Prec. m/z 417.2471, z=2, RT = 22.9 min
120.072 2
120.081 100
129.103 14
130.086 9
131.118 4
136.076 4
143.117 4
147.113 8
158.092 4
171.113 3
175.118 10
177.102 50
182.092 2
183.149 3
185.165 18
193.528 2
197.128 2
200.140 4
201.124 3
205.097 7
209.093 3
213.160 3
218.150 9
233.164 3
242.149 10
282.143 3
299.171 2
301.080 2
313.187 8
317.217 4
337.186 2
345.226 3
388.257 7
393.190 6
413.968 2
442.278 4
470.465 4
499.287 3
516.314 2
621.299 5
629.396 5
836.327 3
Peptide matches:
- GFLQAVAK [99%]
Modified residues: none
Chemical formula: C39H64N10O10
Explained intensity: 73%
Cleavages seen: 6 of 7
Neutral mass: 832.480 Da
Residues whose order the peaks leave open: G1-F2
Ions assigned:
mz,ion
120.081,Imm-F
129.103,y1-H2O
130.086,y1-NH3
143.117,internal AV-CO
147.113,y1
171.113,internal AV
177.102,a2
200.140,y2-H2O
201.124,y2-NH3
205.097,b2
218.150,y2
242.149,internal LQ
299.171,internal QAV
313.187,internal LQA
317.217,y3
388.257,y4
499.287,y5-NH3
516.314,y5
629.396,y6

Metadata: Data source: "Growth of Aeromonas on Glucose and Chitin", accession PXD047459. Species listed for the study: Aeromonas bestiarum and Aeromonas rivuli. Cell pellets were lysed with beads and sonication; proteins from cells or supernatant were TCA precipitated, reduced, alkylated and trypsin digested, then HLB desalted. NanoLC C18 with a 240 min gradient on a Q Exactive Plus, DDA top10 HCD, duplicate injections. The sample: strain: DSM 13956; material: culture supernatant (secretome); medium: M9 minimal medium with amorphous chitin 0.5 g/L. Digestion was done with trypsin. For these spectra the fragmentation method was HCD.